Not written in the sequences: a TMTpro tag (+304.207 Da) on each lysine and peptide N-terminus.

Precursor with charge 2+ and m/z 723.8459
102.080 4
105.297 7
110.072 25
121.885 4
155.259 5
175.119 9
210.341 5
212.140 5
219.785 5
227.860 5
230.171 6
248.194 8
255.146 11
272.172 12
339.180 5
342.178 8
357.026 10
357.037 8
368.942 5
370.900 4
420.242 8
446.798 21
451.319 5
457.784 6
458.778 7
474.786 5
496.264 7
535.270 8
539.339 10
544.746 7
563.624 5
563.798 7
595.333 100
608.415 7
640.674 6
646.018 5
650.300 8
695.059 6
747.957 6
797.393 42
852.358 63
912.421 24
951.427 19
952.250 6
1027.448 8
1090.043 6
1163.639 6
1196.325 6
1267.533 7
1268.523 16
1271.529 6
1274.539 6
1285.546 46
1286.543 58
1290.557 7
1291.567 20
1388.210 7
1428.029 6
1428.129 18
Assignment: DDDSDVHSPR
Confidence in the match: secure
Not ruled out: n/a
Molecular formula: C52[13C]7H92N16[15N]2O24; Calculated monoisotopic mass: 1445.6707 Da; Precursor error: +4.5 ppm; Intensity explained: 47%; Neutral mass: 1445.677 Da
Assigned peaks: 595.333 y5, 852.358 b5, 797.393 y7, 110.072 imm H, 912.421 y8, 951.427 b6, 272.172 y2, 255.146 y2-NH3, 175.119 y1, 420.242 b1, 650.300 b3, 535.270 b2, 1027.448 y9, 342.178 y3-NH3, 544.746 b7++, 496.264 y4

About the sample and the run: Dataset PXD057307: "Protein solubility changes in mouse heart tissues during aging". The sample analysed here came from Mus musculus. The sample: material: heart tissue; fraction: 40. Digestion was done with trypsin. Acquisition: HCD on Q Exactive HF.